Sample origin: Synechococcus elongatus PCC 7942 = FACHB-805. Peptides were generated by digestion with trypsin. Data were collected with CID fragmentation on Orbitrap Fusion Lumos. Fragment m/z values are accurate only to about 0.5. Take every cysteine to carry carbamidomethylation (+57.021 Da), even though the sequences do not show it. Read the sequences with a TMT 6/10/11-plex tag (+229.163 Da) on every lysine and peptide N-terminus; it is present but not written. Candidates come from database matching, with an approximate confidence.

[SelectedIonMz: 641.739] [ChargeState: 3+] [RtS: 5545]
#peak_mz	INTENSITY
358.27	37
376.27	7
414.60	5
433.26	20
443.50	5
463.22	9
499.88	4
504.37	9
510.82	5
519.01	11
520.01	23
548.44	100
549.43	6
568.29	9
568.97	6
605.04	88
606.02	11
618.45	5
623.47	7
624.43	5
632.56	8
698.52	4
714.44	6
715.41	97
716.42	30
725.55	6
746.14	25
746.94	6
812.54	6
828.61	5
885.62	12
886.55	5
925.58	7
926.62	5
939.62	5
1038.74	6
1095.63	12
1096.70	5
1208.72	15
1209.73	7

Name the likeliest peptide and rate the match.
1) LLAEVGLIGLPNAGK [confident]

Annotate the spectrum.
| m/z | ion |
|---|---|
| 358.27 | y1-H2O or y5^2+ |
| 376.27 | y1 |
| 433.26 | y2 |
| 443.50 | y7^2+ |
| 463.22 | b7^2+ |
| 499.88 | y8^2+ |
| 504.37 | y3 |
| 510.82 | b8-H2O^2+ |
| 520.01 | b8^2+ |
| 548.44 | b9^2+ |
| 605.04 | b10^2+ |
| 618.45 | y4 |
| 715.41 | y5 |
| 716.42 | y5 M+1 |
| 725.55 | y13-H2O^2+ |
| 746.14 | b13^2+ |
| 812.54 | b6 |
| 828.61 | y6 |
| 885.62 | y7 |
| 886.55 | y7 M+1 |
| 925.58 | b7 |
| 926.62 | b7 M+1 |
| 1038.74 | b8 |
| 1095.63 | b9 |
| 1096.70 | b9 M+1 |
| 1208.72 | b10 |
| 1209.73 | b10 M+1 |

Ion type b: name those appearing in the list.
b6, b7, b8, b9, b10 and b13.